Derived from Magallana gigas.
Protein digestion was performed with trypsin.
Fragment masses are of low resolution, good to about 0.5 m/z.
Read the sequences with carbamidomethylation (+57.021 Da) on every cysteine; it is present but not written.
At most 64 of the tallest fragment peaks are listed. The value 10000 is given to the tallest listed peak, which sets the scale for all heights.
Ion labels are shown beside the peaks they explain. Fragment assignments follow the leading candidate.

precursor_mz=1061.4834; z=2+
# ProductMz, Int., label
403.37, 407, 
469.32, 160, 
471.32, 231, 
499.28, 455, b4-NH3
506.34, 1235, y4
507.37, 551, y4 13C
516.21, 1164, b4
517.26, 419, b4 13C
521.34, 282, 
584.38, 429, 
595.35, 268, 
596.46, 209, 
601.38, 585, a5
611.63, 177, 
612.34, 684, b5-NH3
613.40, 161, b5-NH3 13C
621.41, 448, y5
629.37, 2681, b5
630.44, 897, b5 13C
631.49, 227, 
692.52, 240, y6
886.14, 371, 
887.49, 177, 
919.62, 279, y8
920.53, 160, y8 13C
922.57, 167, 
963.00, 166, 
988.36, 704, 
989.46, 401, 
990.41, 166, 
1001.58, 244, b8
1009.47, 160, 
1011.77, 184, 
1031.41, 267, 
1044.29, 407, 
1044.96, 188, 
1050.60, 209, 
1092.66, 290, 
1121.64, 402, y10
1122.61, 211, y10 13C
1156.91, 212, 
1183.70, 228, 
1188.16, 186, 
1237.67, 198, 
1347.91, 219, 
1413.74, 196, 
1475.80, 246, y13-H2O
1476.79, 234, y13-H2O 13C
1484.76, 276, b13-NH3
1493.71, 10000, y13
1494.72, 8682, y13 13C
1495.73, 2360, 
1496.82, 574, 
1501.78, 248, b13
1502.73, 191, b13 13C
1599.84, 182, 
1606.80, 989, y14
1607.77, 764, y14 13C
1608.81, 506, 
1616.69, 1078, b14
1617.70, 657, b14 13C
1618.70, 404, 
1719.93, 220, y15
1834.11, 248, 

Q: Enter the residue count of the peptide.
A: A total of 18 residues.

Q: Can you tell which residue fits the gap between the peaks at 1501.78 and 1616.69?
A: The separation is 114.91, consistent with aspartate (D) at residue mass 115.03.

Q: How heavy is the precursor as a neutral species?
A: It comes to 2120.952 Da, via (m/z − 1.00728) × 2.

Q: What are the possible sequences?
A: CQNLLPCDSDNLADPYVK (0.99)